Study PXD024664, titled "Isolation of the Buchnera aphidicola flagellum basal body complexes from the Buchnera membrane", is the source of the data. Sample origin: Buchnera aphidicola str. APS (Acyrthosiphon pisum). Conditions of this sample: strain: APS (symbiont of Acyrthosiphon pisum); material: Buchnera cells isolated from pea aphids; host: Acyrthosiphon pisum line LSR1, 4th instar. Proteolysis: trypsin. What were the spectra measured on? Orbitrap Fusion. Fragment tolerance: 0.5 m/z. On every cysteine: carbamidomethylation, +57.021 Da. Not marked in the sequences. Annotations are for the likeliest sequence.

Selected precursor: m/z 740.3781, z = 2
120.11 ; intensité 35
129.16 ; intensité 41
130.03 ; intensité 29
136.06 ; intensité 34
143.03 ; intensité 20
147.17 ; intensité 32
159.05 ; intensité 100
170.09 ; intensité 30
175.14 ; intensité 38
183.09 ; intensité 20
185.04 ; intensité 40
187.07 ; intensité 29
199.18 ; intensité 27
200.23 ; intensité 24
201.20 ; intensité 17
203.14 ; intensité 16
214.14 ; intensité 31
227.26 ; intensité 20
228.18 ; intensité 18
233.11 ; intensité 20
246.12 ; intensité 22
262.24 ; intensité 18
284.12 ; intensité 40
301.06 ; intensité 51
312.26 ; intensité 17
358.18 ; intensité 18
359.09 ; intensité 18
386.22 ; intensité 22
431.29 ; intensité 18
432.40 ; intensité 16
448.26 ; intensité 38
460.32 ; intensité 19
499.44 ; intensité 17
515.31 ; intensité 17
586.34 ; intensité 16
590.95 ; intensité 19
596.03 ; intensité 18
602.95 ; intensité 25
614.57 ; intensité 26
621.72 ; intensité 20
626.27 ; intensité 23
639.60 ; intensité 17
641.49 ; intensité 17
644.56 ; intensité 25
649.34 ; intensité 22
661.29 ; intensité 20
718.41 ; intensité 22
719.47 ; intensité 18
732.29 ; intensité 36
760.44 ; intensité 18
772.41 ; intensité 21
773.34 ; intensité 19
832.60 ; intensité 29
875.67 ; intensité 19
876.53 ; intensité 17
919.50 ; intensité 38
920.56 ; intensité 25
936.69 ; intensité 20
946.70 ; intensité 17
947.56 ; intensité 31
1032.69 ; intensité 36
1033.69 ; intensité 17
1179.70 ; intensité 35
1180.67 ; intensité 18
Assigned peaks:
120.11: imm(F)
129.16: y1-H2O
147.17: y1
284.12: b2-NH3
301.06: b2
431.29: b3-NH3
448.26: b3
460.32: y8(2+)
919.50: y8
920.56: y8 isotope
1032.69: y9
1033.69: y9 isotope
1179.70: y10
1180.67: y10 isotope
Best hit: WNFIEEGSKLEK (0.99)
Mods: none
Elemental formula: C68H102N16O21
Monoisotopic mass: 1478.7405 Da
Precursor error: +0.7 ppm
Explained intensity: 27%
Cleavages seen: 4 of 11
Observed mass: 1478.742 Da